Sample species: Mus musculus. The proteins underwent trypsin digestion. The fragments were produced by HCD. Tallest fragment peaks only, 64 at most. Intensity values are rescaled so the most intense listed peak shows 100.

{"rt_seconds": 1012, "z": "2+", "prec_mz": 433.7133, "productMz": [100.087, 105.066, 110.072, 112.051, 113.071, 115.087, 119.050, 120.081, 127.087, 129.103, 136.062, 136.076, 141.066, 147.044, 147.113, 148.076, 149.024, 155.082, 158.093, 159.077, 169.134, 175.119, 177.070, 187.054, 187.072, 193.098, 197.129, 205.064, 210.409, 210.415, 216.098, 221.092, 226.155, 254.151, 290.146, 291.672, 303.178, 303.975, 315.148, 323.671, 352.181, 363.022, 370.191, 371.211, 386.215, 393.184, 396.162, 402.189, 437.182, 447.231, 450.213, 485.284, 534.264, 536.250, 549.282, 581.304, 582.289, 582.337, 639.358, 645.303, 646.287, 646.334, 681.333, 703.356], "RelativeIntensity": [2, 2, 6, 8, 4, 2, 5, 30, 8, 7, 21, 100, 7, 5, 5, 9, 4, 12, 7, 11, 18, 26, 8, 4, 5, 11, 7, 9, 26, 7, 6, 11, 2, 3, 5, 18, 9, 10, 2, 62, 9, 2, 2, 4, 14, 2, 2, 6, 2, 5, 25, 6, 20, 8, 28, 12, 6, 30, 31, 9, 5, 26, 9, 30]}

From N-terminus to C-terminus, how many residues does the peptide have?
Peptide length = 7 residues.

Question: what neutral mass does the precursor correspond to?
865.412 Da [(m/z − 1.00728) × 2].

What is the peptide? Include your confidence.
1. YGPVM[Oxidation]QR [99%]

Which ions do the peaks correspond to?
127.087 GP-CO internal, 136.076 imm Y, 155.082 GP internal, 158.093 y1-NH3, 169.134 PV-CO internal, 175.119 y1, 193.098 a2, 197.129 PV internal, 221.092 b2, 254.151 GPV internal, 291.672 y5-CH4SO^2, 303.178 y2, 323.671 y5^2, 352.181 y6^2, 386.215 y3-CH4SO, 450.213 y3, 485.284 y4-CH4SO, 549.282 y4, 582.337 y5-CH4SO, 639.358 y6-CH4SO, 646.334 y5, 703.356 y6

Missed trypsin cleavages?
None were missed.